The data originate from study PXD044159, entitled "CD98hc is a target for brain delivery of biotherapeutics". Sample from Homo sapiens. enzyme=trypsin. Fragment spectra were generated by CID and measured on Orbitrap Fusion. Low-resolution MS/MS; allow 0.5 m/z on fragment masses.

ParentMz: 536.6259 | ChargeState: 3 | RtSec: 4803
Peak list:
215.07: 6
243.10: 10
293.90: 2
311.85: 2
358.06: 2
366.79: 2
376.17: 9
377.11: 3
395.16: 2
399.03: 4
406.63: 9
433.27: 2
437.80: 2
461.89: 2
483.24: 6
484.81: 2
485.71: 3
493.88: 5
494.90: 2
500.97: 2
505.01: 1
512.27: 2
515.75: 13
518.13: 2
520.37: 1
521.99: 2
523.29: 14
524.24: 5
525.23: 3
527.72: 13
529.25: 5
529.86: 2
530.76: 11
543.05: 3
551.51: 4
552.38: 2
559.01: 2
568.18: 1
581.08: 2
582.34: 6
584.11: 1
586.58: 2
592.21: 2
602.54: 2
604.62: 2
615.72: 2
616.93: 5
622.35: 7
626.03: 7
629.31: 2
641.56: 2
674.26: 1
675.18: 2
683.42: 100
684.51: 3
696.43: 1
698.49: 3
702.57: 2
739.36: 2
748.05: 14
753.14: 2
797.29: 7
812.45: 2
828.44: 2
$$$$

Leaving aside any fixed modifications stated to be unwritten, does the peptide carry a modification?
Yes, list a TMT 6/10/11-plex tag on K11.

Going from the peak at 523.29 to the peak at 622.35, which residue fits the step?
Spacing 99.06 -> valine (V), residue mass 99.07.

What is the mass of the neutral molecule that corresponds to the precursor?
1606.856 Da. Working: subtract the proton mass 1.00728 from the m/z, then multiply by 3.

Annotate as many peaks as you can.
y1 +K(tmt) 376.17, y2 +F 523.29, y3 +V 622.35, y7^2 582.34, y8^2 +S 626.03, y9^2 +D 683.42, y10^2 +E 748.05, b2 +LE 243.10, b8^2 493.88, a2 215.07, precursor-18^3 530.76, y1 iso1 377.11, y2 iso1 524.24

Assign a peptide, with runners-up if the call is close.
LEDSYHLQVFK(tmt) (99%)